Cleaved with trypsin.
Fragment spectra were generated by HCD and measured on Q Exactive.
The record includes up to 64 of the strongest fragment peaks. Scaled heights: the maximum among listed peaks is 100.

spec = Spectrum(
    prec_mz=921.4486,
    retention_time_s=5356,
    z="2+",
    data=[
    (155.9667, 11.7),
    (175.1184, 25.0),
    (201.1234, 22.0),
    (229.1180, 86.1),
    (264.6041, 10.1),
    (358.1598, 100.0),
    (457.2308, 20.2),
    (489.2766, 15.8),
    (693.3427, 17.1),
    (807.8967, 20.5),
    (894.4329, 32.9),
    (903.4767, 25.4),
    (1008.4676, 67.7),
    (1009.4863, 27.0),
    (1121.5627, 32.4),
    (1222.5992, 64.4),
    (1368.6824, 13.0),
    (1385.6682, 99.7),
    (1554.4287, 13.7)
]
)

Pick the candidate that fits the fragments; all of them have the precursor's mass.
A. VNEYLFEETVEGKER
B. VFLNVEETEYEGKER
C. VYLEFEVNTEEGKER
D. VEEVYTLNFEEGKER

VEEVYTLNFEEGKER, labeled D. How many b and y ions does each candidate match? 2 for A, 2 for B, 2 for C and 11 for D.

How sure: very strong
Ions assigned: 175.12 (y1) | 201.12 (a2) | 229.12 (b2) | 358.16 (b3) | 457.23 (b4) | 489.28 (y4) | 693.34 (y11++) | 894.43 (y7) | 1008.47 (y8) | 1121.56 (y9) | 1222.60 (y10) | 1385.67 (y11)